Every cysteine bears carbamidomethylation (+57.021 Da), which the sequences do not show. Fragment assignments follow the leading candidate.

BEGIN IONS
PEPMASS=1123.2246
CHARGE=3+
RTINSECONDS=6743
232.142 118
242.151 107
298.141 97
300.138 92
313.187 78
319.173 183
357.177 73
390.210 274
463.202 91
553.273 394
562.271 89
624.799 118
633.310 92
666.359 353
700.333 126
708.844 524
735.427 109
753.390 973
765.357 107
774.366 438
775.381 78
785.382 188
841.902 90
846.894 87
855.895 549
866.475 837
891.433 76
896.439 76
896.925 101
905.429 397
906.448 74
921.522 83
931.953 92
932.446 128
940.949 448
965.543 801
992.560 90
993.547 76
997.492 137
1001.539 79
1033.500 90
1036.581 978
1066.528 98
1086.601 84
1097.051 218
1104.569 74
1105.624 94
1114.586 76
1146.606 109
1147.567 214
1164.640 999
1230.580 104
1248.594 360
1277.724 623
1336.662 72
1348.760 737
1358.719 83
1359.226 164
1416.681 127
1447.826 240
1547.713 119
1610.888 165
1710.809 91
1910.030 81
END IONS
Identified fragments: 1164.64 -> y11 | 1036.58 -> y10 | 753.39 -> y7 | 866.48 -> y8 | 965.54 -> y9 | 1348.76 -> y13 | 1277.72 -> y12 | 553.27 -> y5 | 666.36 -> y6 | 390.21 -> y4 | 1447.83 -> y14 | 319.17 -> y3 | 1610.89 -> y15 | 232.14 -> y2 | 242.15 -> int(QI) | 300.14 -> int(PAM) | 633.31 -> int(PAMYVA) | 463.20 -> int(PAMY) | 562.27 -> int(PAMYV) | 1910.03 -> y18 | 313.19 -> int(AIQ) | 896.44 -> b7
Candidates, best first:
1. KMTQIM(+15.99)FEAFNTPAMYVAIQAVLSLYASGR (possible, 50%)
2. KM(+15.99)TQIMFEAFNTPAMYVAIQAVLSLYASGR (unlikely, 30%)

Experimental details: This sample is of Homo sapiens origin. Conditions of this sample: material: lung tissue; clinical group: lung adenocarcinoma tumor; method: nanoLC-MS/MS, Q Exactive Plus, data-dependent, label-free. The method of fragmentation was HCD.